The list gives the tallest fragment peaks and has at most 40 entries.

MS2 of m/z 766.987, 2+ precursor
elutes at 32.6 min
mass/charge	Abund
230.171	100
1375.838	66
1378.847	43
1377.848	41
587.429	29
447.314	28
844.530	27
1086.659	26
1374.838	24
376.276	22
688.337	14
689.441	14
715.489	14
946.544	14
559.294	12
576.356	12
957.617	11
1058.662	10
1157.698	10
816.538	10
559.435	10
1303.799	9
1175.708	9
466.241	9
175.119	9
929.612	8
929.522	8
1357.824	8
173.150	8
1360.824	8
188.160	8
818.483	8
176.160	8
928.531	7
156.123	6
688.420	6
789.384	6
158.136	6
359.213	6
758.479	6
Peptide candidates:
  (tmt)-K(tmt)QELEAK(tmt) (confidence 99%)
Matched intensity: 54% | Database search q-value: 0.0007 | Species: Mus musculus | Precursor neutral mass: 1531.959 Da | Residues the ladder does not order: none
Matched peaks: whole tag = 230.17, y1 = 376.28, y2 = 447.31, a1 = 559.44, y3 = 576.36, b1 = 587.43, y4 = 689.44, b2 = 715.49, parent-NH3++ = 758.48, a3 = 816.54, y5 = 818.48, b3 = 844.53, y6-H2O = 928.53, y6-NH3 = 929.52, y6 = 946.54, b4 = 957.62, a5 = 1058.66, b5 = 1086.66, b6 = 1157.70
Probably co-isolated: (tmt)-EAEETQNSLQAEC(cam)DQYR, charge 3, m/z 767.35; its peaks: y1 = 175.12, y3 = 466.24, b3 = 559.29, b4 = 688.34, b5 = 789.38

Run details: Species of origin: Mus musculus. Sample conditions: material: skeletal muscle. Enzyme used for proteolysis: trypsin. Mass spectrometer used: Q Exactive HF.